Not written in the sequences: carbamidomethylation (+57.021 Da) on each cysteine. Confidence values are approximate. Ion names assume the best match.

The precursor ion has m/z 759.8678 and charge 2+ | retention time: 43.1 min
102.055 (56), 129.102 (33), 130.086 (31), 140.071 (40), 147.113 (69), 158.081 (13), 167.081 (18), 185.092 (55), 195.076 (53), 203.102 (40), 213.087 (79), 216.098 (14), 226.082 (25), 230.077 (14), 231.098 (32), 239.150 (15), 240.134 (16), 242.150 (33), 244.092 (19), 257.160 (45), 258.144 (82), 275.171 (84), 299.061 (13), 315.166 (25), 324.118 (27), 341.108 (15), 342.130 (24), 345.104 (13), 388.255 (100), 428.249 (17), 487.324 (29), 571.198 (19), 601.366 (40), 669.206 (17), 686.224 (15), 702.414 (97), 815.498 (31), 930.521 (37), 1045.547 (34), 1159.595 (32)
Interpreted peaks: 102.06 -> a1, 129.10 -> y1-H2O, 130.09 -> y1-NH3, 147.11 -> y1, 203.10 -> a2, 213.09 -> b2-H2O, 216.10 -> TN internal, 226.08 -> EN-H2O internal, 230.08 -> ND internal, 231.10 -> b2, 242.15 -> IQ internal, 244.09 -> EN internal, 257.16 -> y2-H2O, 258.14 -> y2-NH3, 275.17 -> y2, 315.17 -> TNV internal, 342.13 -> b3-H2O, 345.10 -> NDD internal, 388.26 -> y3, 428.25 -> LTNV internal, 487.32 -> y4, 571.20 -> b5-H2O, 601.37 -> y5, 686.22 -> b6-H2O, 702.41 -> y6, 815.50 -> y7, 930.52 -> y8, 1045.55 -> y9, 1159.60 -> y10
Possible peptides:
1) ETENDDLTNVIQK: very strong
Calculated monoisotopic mass: 1517.7209 Da | Precursor mass error: +0.1 ppm | Share of listed intensity explained: 81% | Bonds covered: 11 of 12 | Stretches of unproven order: E1-T2

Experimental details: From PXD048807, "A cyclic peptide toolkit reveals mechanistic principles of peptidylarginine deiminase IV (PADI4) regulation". In terms of species, the sample is from Mus musculus. Experimental condition: strain: E14 mouse embryonic stem cells; material: cell lysate; genotype: stable expression of human PADI4; extract: cyclic peptide pull-down. Protease: trypsin. Fragmentation was carried out by HCD, with Q Exactive as the instrument.